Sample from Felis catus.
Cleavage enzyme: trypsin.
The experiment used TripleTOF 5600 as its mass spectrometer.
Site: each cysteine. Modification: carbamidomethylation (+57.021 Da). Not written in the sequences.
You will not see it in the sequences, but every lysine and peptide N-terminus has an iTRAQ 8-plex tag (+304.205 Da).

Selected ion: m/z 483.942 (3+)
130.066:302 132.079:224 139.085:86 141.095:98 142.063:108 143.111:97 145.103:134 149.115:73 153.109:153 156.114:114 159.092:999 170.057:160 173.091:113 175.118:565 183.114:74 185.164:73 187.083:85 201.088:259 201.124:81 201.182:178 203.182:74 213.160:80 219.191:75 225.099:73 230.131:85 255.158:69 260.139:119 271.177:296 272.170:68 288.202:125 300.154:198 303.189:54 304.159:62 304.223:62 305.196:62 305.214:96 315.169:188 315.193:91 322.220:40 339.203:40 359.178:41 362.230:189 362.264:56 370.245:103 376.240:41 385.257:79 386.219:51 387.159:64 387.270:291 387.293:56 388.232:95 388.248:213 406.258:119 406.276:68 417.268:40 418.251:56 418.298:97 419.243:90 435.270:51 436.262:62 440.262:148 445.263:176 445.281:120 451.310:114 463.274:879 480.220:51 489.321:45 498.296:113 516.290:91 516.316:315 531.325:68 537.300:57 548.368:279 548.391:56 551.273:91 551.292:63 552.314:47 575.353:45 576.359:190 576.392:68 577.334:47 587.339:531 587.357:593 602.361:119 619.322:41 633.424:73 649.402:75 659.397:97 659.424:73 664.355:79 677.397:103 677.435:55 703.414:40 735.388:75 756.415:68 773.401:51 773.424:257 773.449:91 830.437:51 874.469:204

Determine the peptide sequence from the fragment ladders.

A precursor at m/z 483.942 with charge 3+ means a neutral mass of 1448.804 Da.

y series from the C-terminal end, starting value H2O + H+ (19.018):
y1 175.118: +156.100 = R
y2 288.202: +113.084 = L/I
y3 387.270: +99.068 = V
y4 516.316: +129.046 = E
y5 587.357: +71.041 = A
y6 773.424: +186.067 = W
y7 874.469: +101.045 = T
The whole peptide (MH+) lies 575.34 above the last y ion, matching tentatively D + R, after taking off the terminal +304.21, order unknown

b ladder from the N-terminus, baseline proton = 1.007:
b1 406.258: +405.251 = T with the terminal +304.21
b2 463.274: +57.016 = G
b3 576.359: +113.085 = L/I

Answer: the peptide is TGITWAEVLR, with calculated mass 1448.829 Da. The mass differences alone cannot distinguish L from I.

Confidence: confident
Peak assignments: immonium W (159.092), int AE-CO (173.091), y1+ (175.118), int VL-CO (185.164), int AE (201.088), int VL (213.160), y2-NH3+ (271.177), y2+ (288.202), int AEV (300.154), whole tag (305.214), y3-NH3+ (370.245), y3+ (387.270), b1+ (406.258), b2-H2O+ (445.263), b2+ (463.274), y4-H2O+ (498.296), y4+ (516.316), a3+ (548.368), b3+ (576.359), y5+ (587.357), b4-H2O+ (659.397), y6-NH3+ (756.415), y6+ (773.424), y7+ (874.469)